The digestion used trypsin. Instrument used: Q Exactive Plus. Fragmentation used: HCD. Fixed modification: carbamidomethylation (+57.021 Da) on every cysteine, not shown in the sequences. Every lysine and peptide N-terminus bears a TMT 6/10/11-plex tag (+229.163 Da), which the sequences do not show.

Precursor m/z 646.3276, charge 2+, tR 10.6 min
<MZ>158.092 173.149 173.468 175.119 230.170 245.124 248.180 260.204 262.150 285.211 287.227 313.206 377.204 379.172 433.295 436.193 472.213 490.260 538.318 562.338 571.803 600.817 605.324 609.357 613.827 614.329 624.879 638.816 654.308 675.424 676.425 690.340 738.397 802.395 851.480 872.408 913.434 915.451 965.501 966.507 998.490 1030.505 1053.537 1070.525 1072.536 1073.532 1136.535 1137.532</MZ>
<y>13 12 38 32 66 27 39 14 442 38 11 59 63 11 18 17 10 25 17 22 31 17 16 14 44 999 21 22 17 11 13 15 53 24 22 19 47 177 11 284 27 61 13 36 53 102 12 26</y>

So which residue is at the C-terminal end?
R (arginine).

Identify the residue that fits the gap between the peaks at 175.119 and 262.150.
The residue mass of serine (S) is 87.032, which matches the gap of 87.031.

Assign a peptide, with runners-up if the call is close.
M(+15.99)PQAELDSR [99%]

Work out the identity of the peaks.
parent-CH4SO²⁺ 614.33; y2 262.15; b7-CH4SO 966.51; y8 915.45; cleaved tag 230.17; b1 377.20; b7 1030.51; b5-CH4SO 738.40; y1 175.12; y2-NH3 245.12; y4 490.26; b5 802.40; b6-CH4SO 851.48; internal PQAELD 654.31; b3-CH4SO 538.32; y6 690.34; b4-CH4SO 609.36; y1-NH3 158.09; b8-CH4SO 1053.54

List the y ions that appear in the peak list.
y1, y2, y4, y6 and y8.

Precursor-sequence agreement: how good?
A theoretical m/z of 646.3293 puts the error at -2.7 ppm.

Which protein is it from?
Zinc finger domain-containing protein (CTHT_0036810, G0S7M0, Chaetomium thermophilum), residues 15 to 23.

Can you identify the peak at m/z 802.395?
m/z 802.395 corresponds to b5, i.e. the first 5 residues (MPQAE), charge 1+.